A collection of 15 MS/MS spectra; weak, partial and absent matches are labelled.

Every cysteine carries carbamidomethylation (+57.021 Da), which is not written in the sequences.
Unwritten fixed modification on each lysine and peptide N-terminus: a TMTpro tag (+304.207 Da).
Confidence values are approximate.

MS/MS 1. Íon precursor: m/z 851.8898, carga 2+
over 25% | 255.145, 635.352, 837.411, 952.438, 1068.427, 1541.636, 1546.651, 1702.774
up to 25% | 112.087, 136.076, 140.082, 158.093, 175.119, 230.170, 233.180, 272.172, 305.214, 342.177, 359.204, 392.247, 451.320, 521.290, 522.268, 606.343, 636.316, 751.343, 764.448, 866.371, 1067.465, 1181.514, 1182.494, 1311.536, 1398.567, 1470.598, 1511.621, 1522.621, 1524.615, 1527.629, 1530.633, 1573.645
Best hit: SEDDDSDLYSPR [almost certain]
Mods: only the fixed ones; Elemental formula: C64[13C]7H108N16[15N]2O30; Protein's organism: Homo sapiens; Measured neutral mass: 1701.765 Da
Marked peaks: 175.119 = y1, 272.172 = y2, 359.204 = y3, 522.268 = y4, 635.352 = y5, 837.411 = y7, 952.438 = y8, 1067.465 = y9, 1182.494 = y10, 1311.536 = y11, 392.247 = b1, 521.290 = b2, 636.316 = b3, 751.343 = b4, 866.371 = b5, 1068.427 = b7, 1181.514 = b8, 158.093 = y1-NH3, 255.145 = y2-NH3, 342.177 = y3-NH3, 1702.774 = prec, 112.087 = imm(R-NH3), 136.076 = imm(Y), 305.214 = cleaved tag

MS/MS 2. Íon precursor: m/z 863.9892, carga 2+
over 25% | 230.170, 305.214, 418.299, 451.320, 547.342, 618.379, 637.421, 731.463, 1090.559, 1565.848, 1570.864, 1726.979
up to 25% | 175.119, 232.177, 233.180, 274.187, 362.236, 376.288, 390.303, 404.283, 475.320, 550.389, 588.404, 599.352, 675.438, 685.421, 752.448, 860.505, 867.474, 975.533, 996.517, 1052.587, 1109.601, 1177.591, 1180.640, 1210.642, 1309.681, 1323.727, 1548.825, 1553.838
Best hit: LEAIEDDSVK [almost certain]
Mods: only the fixed ones; Elemental formula: C63[13C]14H129N13[15N]4O26; Protein's organism: Homo sapiens; Measured neutral mass: 1725.964 Da
Marked peaks: 451.320 = y1, 550.389 = y2, 637.421 = y3, 752.448 = y4, 867.474 = y5, 996.517 = y6, 1109.601 = y7, 1180.640 = y8, 1309.681 = y9, 418.299 = b1, 547.342 = b2, 618.379 = b3, 731.463 = b4, 860.505 = b5, 975.533 = b6, 1090.559 = b7, 1177.591 = b8, 390.303 = a1, 1726.979 = prec, 305.214 = cleaved tag

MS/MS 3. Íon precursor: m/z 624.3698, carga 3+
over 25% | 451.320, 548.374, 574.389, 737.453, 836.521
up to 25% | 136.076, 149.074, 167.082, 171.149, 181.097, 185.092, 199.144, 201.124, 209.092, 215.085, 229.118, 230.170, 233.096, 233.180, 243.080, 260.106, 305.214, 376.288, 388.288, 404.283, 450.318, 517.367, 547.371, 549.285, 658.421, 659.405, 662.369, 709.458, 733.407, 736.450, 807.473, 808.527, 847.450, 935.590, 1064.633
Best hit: VLGYVVEMQPK [almost certain]
Mods: only the fixed ones; Elemental formula: C74[13C]14H145N15[15N]4O22S; Protein's organism: Homo sapiens; Measured neutral mass: 1870.088 Da
Marked peaks: 451.320 = y1, 548.374 = y2, 807.473 = y4, 404.283 = b1, 517.367 = b2, 574.389 = b3, 737.453 = b4, 836.521 = b5, 935.590 = b6, 1064.633 = b7, 658.421 = y3-H2O, 659.405 = y3-NH3, 376.288 = a1, 709.458 = a4, 808.527 = a5, 171.149 = internal VV-CO, 199.144 = internal VV, 201.124 = internal VE-CO, 229.118 = internal VE, 260.106 = internal MQ, 136.076 = imm(Y), 305.214 = cleaved tag

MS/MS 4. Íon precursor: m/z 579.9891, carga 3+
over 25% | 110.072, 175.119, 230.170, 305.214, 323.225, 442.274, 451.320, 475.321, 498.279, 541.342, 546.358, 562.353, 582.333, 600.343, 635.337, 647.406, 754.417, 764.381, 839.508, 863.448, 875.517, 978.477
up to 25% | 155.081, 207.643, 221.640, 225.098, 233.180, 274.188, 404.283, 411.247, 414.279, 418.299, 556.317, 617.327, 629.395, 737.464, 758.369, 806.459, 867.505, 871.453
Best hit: LGATIDVEHSHVR [almost certain]
Mods: only the fixed ones; Elemental formula: C69[13C]7H125N21[15N]2O23; Protein's organism: Homo sapiens; Measured neutral mass: 1736.945 Da
Marked peaks: 175.119 = y1, 274.188 = y2, 411.247 = y3, 498.279 = y4, 635.337 = y5, 764.381 = y6, 863.448 = y7, 978.477 = y8, 418.299 = b1, 475.321 = b2, 546.358 = b3, 647.406 = b4, 875.517 = b6, 617.327 = y5-H2O, 629.395 = b4-H2O, 225.098 = internal HS, 110.072 = imm(H), 305.214 = cleaved tag

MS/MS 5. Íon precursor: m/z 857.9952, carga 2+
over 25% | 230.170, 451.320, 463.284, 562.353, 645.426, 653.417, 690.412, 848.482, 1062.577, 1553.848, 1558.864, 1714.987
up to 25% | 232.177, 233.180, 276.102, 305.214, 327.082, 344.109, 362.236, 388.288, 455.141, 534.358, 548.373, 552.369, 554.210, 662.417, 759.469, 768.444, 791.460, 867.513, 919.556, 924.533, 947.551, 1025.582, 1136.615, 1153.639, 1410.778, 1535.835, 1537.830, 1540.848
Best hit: GTVQTGVDTTK [almost certain]
Mods: only the fixed ones; Elemental formula: C61[13C]14H129N15[15N]4O25; Protein's organism: Homo sapiens; Measured neutral mass: 1713.976 Da
Marked peaks: 451.320 = y1, 552.369 = y2, 653.417 = y3, 768.444 = y4, 867.513 = y5, 924.533 = y6, 1025.582 = y7, 1153.639 = y8, 362.236 = b1, 463.284 = b2, 562.353 = b3, 690.412 = b4, 791.460 = b5, 848.482 = b6, 947.551 = b7, 1062.577 = b8, 1136.615 = y8-NH3, 534.358 = a3, 662.417 = a4, 919.556 = a7, 1714.987 = prec, 305.214 = cleaved tag

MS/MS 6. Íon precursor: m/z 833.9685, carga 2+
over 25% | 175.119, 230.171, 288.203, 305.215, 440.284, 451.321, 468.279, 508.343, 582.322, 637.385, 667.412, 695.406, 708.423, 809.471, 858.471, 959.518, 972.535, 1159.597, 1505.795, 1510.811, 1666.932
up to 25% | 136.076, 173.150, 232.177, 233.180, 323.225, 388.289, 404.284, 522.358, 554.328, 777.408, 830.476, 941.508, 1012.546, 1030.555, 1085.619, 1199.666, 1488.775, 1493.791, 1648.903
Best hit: YNLYTAEGK [almost certain]
Mods: only the fixed ones; Elemental formula: C64[13C]14H121N13[15N]4O22; Protein's organism: Homo sapiens; Measured neutral mass: 1665.922 Da
Marked peaks: 451.321 = y1, 508.343 = y2, 637.385 = y3, 708.423 = y4, 809.471 = y5, 972.535 = y6, 1085.619 = y7, 1199.666 = y8, 468.279 = b1, 582.322 = b2, 695.406 = b3, 858.471 = b4, 959.518 = b5, 1030.555 = b6, 1159.597 = b7, 941.508 = b5-H2O, 1012.546 = b6-H2O, 440.284 = a1, 554.328 = a2, 667.412 = a3, 830.476 = a4, 1666.932 = prec, 136.076 = imm(Y), 305.215 = cleaved tag

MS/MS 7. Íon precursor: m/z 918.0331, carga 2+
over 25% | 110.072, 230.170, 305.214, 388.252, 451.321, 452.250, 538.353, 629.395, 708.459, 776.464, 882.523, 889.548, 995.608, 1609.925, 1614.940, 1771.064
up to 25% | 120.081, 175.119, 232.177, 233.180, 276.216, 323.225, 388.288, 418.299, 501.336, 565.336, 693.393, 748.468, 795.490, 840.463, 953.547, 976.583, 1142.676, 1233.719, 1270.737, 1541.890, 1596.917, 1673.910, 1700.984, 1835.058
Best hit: M(ox)LYQTINSLK [about even] or M(ox)LQYTINSLK [less likely]
The peaks leave doubt about the order of one residue pair.
Measured neutral mass: 1834.052 Da
Marked peaks, assuming the first: 451.321 = y1, 1270.737 = y8, 452.250 = b1, 565.336 = b2, 501.336 = b2-CH4SO, 1835.058 = prec, 305.214 = cleaved tag

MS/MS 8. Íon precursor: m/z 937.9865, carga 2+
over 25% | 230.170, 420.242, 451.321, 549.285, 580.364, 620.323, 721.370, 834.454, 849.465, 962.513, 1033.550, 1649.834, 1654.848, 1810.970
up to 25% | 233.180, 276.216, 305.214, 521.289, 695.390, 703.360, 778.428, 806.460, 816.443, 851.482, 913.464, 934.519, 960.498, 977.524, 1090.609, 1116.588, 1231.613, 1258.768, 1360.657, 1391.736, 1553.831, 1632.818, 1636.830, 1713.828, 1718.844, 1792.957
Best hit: DEATLQAM(ox)DEK [almost certain]
Mods: oxidation on M8; Elemental formula: C66[13C]14H133N15[15N]4O29S; Protein's organism: Homo sapiens; Measured neutral mass: 1873.958 Da
Marked peaks: 451.321 = y1, 580.364 = y2, 695.390 = y3, 913.464 = y5, 420.242 = b1, 549.285 = b2, 620.323 = b3, 721.370 = b4, 834.454 = b5, 962.513 = b6, 1033.550 = b7, 778.428 = y4-CH4SO, 849.465 = y5-CH4SO, 977.524 = y6-CH4SO, 1090.609 = y7-CH4SO, 1391.736 = y10-CH4SO, 703.360 = b4-H2O, 816.443 = b5-H2O, 1116.588 = b8-CH4SO, 1231.613 = b9-CH4SO, 1360.657 = b10-CH4SO, 521.289 = a2, 806.460 = a5, 934.519 = a6, 305.214 = cleaved tag

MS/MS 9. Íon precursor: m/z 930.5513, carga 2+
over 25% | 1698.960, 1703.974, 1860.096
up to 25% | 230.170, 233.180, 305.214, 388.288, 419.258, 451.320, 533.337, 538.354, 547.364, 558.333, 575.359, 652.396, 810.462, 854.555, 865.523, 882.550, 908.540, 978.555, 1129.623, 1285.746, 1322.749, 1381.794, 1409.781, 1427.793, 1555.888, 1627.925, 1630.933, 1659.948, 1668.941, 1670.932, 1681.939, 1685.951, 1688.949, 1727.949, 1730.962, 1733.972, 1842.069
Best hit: NRPPLPAGTNSK [highly likely]
Mods: only the fixed ones; Elemental formula: C69[13C]14H140N20[15N]4O23; Protein's organism: Homo sapiens; Measured neutral mass: 1859.088 Da
Marked peaks: 451.320 = y1, 538.354 = y2, 652.396 = y3, 810.462 = y5, 978.555 = y7, 1285.746 = y10, 419.258 = b1, 575.359 = b2, 882.550 = b5, 1322.749 = b10, 1409.781 = b11, 558.333 = b2-NH3, 865.523 = b5-NH3, 547.364 = a2, 854.555 = a5, 1381.794 = a11, 1860.096 = prec, 305.214 = cleaved tag

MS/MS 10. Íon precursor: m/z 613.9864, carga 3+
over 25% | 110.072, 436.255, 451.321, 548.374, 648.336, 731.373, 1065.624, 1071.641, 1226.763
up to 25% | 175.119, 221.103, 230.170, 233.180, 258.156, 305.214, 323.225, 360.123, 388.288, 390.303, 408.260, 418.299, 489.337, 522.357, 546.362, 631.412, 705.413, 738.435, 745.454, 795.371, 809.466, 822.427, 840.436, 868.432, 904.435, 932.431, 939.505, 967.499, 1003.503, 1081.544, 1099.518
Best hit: MPDM(ox)HVNM(ox)PK [almost certain]
Mods: oxidation on M4 and oxidation on M8; Elemental formula: C66[13C]14H132N16[15N]4O22S3; Protein's organism: Homo sapiens; Measured neutral mass: 1838.937 Da
Marked peaks: 451.321 = y1, 548.374 = y2, 436.255 = b1, 648.336 = b3, 795.371 = b4, 932.431 = b5, 631.412 = y3-CH4SO, 745.454 = y4-CH4SO, 731.373 = b4-CH4SO, 868.432 = b5-CH4SO, 967.499 = b6-CH4SO, 1081.544 = b7-CH4SO, 408.260 = a1, 904.435 = a5, 360.123 = internal PDM(ox), 110.072 = imm(H), 305.214 = cleaved tag

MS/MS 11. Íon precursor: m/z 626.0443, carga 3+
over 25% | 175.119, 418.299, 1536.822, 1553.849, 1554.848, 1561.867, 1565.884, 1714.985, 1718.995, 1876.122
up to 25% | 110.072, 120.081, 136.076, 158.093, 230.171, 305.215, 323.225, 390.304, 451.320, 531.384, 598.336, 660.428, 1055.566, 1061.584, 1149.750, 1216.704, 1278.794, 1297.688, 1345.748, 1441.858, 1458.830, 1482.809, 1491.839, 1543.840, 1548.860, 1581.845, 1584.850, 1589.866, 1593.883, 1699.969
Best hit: LIEGKEYLFR [almost certain]
Mods: only the fixed ones; Elemental formula: C76[13C]14H144N16[15N]4O22; Protein's organism: Homo sapiens; Measured neutral mass: 1875.111 Da
Marked peaks: 175.119 = y1, 598.336 = y4, 1216.704 = y7, 1345.748 = y8, 1458.830 = y9, 418.299 = b1, 531.384 = b2, 660.428 = b3, 1149.750 = b5, 1278.794 = b6, 1441.858 = b7, 158.093 = y1-NH3, 390.304 = a1, 1876.122 = prec, 120.081 = imm(F), 136.076 = imm(Y), 305.215 = cleaved tag

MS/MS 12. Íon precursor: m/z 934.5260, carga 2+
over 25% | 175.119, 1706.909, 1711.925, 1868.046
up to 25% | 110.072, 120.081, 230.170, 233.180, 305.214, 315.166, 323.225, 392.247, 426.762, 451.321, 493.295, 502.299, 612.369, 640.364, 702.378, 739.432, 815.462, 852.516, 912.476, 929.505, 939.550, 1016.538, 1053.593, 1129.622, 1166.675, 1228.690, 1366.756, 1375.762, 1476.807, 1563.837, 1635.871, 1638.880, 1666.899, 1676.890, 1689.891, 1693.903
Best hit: STFVLSNLAEVVER [almost certain]
Mods: only the fixed ones; Elemental formula: C77[13C]7H139N19[15N]2O26; Protein's organism: Homo sapiens; Measured neutral mass: 1867.037 Da
Marked peaks: 175.119 = y1, 502.299 = y4, 702.378 = y6, 815.462 = y7, 929.505 = y8, 1016.538 = y9, 1129.622 = y10, 1228.690 = y11, 1375.762 = y12, 1476.807 = y13, 392.247 = b1, 493.295 = b2, 640.364 = b3, 739.432 = b4, 852.516 = b5, 939.550 = b6, 1053.593 = b7, 1166.675 = b8, 1366.756 = b10, 912.476 = y8-NH3, 612.369 = a3, 1868.046 = prec, 315.166 = internal LSN, 120.081 = imm(F), 305.214 = cleaved tag

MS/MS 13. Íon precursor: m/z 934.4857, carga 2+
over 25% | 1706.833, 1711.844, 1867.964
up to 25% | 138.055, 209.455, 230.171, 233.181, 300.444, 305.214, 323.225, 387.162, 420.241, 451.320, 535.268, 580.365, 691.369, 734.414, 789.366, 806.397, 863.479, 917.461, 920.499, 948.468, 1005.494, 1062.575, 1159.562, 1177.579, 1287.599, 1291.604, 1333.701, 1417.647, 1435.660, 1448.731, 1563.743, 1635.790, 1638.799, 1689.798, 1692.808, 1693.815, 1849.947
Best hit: DDRDAAGPGEEK [almost certain]
Mods: only the fixed ones; Elemental formula: C65[13C]14H128N18[15N]4O29; Protein's organism: Homo sapiens; Measured neutral mass: 1866.957 Da
Marked peaks: 451.320 = y1, 580.365 = y2, 863.479 = y5, 920.499 = y6, 1062.575 = y8, 1333.701 = y10, 1448.731 = y11, 420.241 = b1, 535.268 = b2, 691.369 = b3, 806.397 = b4, 948.468 = b6, 1005.494 = b7, 1159.562 = b9, 1417.647 = b11, 789.366 = b4-NH3, 1867.964 = prec, 387.162 = internal DRD, 305.214 = cleaved tag

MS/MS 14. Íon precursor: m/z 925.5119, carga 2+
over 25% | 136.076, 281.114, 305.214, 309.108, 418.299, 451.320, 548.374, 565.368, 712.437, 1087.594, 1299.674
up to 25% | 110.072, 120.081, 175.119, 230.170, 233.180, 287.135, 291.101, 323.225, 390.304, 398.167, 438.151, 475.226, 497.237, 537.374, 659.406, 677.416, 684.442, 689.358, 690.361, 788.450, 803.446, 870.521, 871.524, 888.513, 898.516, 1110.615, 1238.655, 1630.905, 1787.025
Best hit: LFFWM(ox)QEPK [almost certain]
Mods: oxidation on M5; Elemental formula: C77[13C]14H134N14[15N]4O20S; Protein's organism: Homo sapiens; Measured neutral mass: 1849.009 Da
Marked peaks: 451.320 = y1, 548.374 = y2, 677.416 = y3, 418.299 = b1, 565.368 = b2, 712.437 = b3, 898.516 = b4, 659.406 = y3-H2O, 788.450 = y4-NH3, 888.513 = y5-CH4SO, 1238.655 = b7-CH4SO, 390.304 = a1, 537.374 = a2, 684.442 = a3, 870.521 = a4, 120.081 = imm(F), 305.214 = cleaved tag

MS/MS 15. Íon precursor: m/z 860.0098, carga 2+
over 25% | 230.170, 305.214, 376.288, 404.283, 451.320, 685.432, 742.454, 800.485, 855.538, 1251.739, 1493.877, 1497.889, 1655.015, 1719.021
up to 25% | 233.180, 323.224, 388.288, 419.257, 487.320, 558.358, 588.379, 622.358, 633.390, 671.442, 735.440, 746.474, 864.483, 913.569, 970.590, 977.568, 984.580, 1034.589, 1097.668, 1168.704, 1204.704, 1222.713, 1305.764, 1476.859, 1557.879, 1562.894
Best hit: VM(ox)ALELGPHK [almost certain]
Mods: oxidation on M2; Elemental formula: C65[13C]14H133N15[15N]4O20S; Protein's organism: Homo sapiens; Measured neutral mass: 1718.005 Da
Marked peaks: 451.320 = y1, 588.379 = y2, 685.432 = y3, 742.454 = y4, 855.538 = y5, 984.580 = y6, 1097.668 = y7, 1168.704 = y8, 404.283 = b1, 622.358 = b3, 735.440 = b4, 864.483 = b5, 977.568 = b6, 1034.589 = b7, 1251.739 = y9-CH4SO, 487.320 = b2-CH4SO, 558.358 = b3-CH4SO, 671.442 = b4-CH4SO, 800.485 = b5-CH4SO, 913.569 = b6-CH4SO, 970.590 = b7-CH4SO, 1204.704 = b9-CH4SO, 376.288 = a1, 1719.021 = prec, 305.214 = cleaved tag

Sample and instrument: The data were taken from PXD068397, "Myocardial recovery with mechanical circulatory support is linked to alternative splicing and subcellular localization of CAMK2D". The sample was sourced from Homo sapiens. The proteins had been digested by trypsin. Data acquired on Q Exactive HF-X. Fragment m/z values are singly charged equivalents where a charge could be assigned, and as recorded otherwise.